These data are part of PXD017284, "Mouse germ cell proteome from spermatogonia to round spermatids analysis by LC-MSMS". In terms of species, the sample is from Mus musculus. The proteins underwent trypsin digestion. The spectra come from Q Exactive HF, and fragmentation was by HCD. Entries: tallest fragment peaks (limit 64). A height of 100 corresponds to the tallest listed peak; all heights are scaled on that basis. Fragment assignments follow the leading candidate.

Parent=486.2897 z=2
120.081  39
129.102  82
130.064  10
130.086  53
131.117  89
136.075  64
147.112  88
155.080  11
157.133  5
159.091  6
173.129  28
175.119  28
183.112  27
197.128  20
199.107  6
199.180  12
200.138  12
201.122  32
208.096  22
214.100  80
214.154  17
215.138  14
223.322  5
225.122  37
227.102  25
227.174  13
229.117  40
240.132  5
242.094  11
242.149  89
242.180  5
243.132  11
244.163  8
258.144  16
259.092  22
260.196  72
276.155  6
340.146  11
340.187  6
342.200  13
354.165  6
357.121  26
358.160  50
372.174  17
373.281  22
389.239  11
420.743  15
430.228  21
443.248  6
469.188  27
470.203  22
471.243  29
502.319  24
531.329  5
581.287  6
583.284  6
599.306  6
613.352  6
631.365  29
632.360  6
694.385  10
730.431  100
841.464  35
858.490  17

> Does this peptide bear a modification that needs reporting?
No, there is none to report.

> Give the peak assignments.
129.102 = y1-H2O, 130.086 = y1-NH3, 147.112 = y1, 214.154 = a2, 225.122 = b2-NH3, 242.149 = b2, 260.196 = y2, 340.146 = internal VEE-H2O, 354.165 = internal EEL-H2O, 358.160 = internal VEE, 372.174 = internal EEL, 373.281 = y3, 420.743 = y7-H2O²⁺, 471.243 = internal VEEL, 502.319 = y4, 581.287 = b5-H2O, 599.306 = b5, 613.352 = y5-H2O, 631.365 = y5, 730.431 = y6, 841.464 = y7-NH3, 858.490 = y7

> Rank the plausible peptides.
LQVEELLK
P(correct): 95%

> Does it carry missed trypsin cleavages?
Zero.

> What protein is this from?
Nucleolar protein 6 (Nol6, Q8R5K4), residues 95 to 102; the same sequence is also encoded elsewhere (other genes: 1).

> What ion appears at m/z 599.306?
You are looking at b5 at m/z 599.306, which corresponds to the first 5 residues (LQVEE), charge 1+.